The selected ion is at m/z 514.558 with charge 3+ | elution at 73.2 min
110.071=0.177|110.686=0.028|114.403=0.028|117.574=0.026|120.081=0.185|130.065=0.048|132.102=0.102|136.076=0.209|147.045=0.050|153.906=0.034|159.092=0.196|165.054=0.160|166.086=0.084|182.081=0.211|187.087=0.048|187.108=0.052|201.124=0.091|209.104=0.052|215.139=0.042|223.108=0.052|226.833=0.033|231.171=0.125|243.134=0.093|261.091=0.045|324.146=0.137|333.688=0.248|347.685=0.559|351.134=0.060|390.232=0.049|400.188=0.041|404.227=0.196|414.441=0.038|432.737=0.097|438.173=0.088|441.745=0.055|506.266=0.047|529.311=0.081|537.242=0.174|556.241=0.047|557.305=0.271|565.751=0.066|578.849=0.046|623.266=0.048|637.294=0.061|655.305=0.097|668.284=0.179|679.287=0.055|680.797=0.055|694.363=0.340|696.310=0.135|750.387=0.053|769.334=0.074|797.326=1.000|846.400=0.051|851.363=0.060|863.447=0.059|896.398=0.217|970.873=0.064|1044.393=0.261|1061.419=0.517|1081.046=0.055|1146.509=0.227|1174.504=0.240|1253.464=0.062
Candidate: WHDEQGHNGLWY
Chance of being right: 0.90
Chemical formula: C71H88N20O20 | Theoretical neutral mass: 1540.6484 Da | Share of listed intensity explained: 27% | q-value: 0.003 | Source protein: Importin-9 (IPO9, Q96P70) | Location: 731-742 | Taxon: Homo sapiens
Matched peaks:
immonium H 110.071
immonium Y 136.076
immonium W 159.092
y1 182.081
b2 324.146
b11^2 680.797
b9-17 1044.393
b9 1061.419
a10 1146.509
b10 1174.504

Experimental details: Source organism: Homo sapiens. The sample: material: primary tumor tissue (colon); clinical group: colorectal adenocarcinoma; extract: HLA class I peptides (W6/32 immunoprecipitation). No protease was added before measurement. Acquisition was done on Orbitrap Ascend.